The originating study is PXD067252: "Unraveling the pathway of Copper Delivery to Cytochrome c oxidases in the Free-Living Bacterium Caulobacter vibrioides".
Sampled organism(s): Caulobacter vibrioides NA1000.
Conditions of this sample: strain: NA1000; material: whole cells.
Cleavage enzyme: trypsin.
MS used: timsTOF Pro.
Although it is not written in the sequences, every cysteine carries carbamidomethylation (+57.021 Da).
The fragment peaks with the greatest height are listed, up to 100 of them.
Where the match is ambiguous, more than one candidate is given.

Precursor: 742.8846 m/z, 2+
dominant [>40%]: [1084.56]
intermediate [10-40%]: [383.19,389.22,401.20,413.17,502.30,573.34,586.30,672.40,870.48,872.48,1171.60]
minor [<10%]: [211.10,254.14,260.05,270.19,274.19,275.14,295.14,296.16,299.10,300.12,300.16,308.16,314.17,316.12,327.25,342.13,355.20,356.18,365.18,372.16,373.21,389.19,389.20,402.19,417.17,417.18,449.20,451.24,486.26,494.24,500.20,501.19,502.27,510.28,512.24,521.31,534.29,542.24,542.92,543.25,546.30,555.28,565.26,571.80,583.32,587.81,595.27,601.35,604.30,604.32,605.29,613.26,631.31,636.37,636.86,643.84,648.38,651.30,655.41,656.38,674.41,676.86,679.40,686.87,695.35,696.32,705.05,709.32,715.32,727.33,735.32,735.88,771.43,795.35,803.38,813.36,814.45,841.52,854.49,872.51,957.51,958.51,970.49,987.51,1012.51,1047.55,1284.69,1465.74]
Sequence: EALSPDEAVALDVR
Conf.: 99%
Modified residues: none | Elemental formula: C63H105N17O24 | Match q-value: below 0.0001 | Species: Caulobacter vibrioides | Measured neutral mass: 1483.755 Da | Order not fixed by the main ion series: E1-A2, E7-A8, V13-R14
Fragment assignments: 274.19 (y(2)); 389.22 (y(3)); 502.30 (y(4)); 573.34 (y(5)); 672.40 (y(6)); 872.48 (y(8)); 987.51 (y(9)); 1084.56 (y(10)); 1171.60 (y(11)); 586.30 (y(11)^2); 1284.69 (y(12)); 314.17 (b(3)); 401.20 (b(4)); 813.36 (b(8)); 970.49 (y(9)-NH3); 296.16 (b(3)-H2O); 383.19 (b(4)-H2O); 595.27 (b(6)-H2O); 795.35 (b(8)-H2O); 373.21 (a(4)); 300.12 (int SPD); 300.16 (int EAV); 342.13 (int PDE); 413.17 (int PDEA); 512.24 (int PDEAV)